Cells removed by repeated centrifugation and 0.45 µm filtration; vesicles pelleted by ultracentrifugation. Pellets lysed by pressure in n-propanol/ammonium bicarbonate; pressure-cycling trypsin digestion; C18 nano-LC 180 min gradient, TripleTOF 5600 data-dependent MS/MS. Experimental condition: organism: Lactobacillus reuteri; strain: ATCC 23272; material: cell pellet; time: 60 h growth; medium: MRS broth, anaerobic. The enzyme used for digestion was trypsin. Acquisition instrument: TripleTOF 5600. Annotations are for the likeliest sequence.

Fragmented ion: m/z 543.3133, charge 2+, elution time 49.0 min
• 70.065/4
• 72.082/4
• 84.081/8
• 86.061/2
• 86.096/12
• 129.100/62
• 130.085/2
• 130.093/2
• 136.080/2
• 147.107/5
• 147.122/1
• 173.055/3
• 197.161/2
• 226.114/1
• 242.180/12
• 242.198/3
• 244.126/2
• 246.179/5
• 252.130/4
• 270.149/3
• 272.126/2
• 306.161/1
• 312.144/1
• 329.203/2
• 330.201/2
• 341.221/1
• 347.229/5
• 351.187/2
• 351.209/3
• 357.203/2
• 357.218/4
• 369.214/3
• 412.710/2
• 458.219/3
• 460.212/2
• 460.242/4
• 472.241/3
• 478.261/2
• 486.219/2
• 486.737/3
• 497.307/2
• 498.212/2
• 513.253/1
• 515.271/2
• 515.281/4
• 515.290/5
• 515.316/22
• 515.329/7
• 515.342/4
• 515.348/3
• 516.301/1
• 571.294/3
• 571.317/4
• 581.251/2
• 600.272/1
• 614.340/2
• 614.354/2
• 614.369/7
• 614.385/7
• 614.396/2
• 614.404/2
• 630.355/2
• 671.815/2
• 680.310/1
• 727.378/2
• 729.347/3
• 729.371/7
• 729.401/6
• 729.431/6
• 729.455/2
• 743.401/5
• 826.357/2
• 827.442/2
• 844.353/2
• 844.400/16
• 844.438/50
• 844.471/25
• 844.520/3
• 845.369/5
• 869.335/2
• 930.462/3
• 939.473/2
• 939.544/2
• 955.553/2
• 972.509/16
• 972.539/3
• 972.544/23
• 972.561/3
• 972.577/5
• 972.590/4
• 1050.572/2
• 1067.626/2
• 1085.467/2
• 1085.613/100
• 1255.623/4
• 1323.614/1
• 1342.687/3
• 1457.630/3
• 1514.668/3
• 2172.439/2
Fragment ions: 70.065 [imm. P]; 72.082 [imm. V]; 84.081 [imm. K-NH3]; 86.096 [imm. L/I]; 129.100 [y1-H2O]; 130.085 [y1-NH3]; 147.107 [y1]; 242.180 [b2]; 246.179 [y2]; 252.130 [int(PAT-H2O)]; 270.149 [int(PAT)]; 330.201 [y3-NH3]; 347.229 [y3]; 357.218 [b3]; 369.214 [int(VPAT)]; 458.219 [int(KDDV)]; 472.241 [b4]; 478.261 [y9-NH3(2+)]; 497.307 [y5-H2O]; 515.316 [y5]; 571.317 [b5]; 614.385 [y6]; 729.401 [y7]; 827.442 [y8-NH3]; 844.438 [y8]; 939.544 [b9]; 972.539 [y9]; 1085.613 [parent]
Match: IKDDVPATVK [confident, 99%]
Mods: none | Molecular formula: C48H84N12O16 | Precursor error: -0.7 ppm | Bonds covered: 8 of 9 | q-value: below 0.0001 | From protein: Large ribosomal subunit protein uL2 (rplB, A5VLK2) | Location: 70-79